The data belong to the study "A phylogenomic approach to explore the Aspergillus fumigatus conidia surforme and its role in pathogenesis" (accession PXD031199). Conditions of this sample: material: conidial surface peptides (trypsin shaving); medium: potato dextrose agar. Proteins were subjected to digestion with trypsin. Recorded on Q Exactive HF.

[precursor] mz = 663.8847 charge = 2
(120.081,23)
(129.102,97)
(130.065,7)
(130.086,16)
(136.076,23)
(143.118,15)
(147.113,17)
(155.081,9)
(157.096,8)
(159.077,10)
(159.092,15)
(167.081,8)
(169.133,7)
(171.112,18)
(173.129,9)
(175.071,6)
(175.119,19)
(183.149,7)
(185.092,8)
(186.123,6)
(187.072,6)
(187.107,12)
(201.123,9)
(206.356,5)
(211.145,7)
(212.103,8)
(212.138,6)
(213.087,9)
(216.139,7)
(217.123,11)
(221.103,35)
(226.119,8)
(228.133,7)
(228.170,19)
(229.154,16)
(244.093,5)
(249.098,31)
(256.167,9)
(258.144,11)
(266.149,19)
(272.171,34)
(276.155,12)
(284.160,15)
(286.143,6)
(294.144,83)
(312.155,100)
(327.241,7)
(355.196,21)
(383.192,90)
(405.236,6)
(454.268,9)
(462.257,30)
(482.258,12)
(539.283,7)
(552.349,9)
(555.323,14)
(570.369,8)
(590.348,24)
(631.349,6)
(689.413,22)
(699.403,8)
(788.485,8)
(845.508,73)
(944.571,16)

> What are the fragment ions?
[(147.113, "y1 +K"), (276.155, "y2 +E"), (462.257, "y4 +SV"), (590.348, "y5 +K"), (689.413, "y6 +V"), (788.485, "y7 +V"), (845.508, "y8 +G"), (944.571, "y9 +V"), (213.087, "b2 +(pyro)-QT"), (312.155, "b3 +V"), (383.192, "b4 +A"), (482.258, "b5 +V"), (539.283, "b6 +G"), (129.102, "y1-H2O"), (130.086, "y1-NH3"), (258.144, "y2-H2O"), (294.144, "b3-H2O"), (185.092, "a2"), (284.160, "a3"), (355.196, "a4"), (454.268, "a5"), (143.118, "internal VA-CO"), (157.096, "internal VG"), (171.112, "internal VA"), (173.129, "internal TV-CO"), (187.107, "internal SV"), (201.123, "internal TV"), (228.133, "internal AVG"), (228.170, "internal VK"), (256.167, "internal VGV"), (327.241, "internal VVK")]

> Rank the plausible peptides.
(pyro)-QTVAVGVVKSVEK
Assignment confidence: confident
Other possibilities: none

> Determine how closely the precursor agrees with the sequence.
The expected m/z is 663.8850, making the error -0.5 ppm.

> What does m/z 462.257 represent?
The identity of the m/z 462.257 peak is y4: the last 4 residues (SVEK), charge 1+.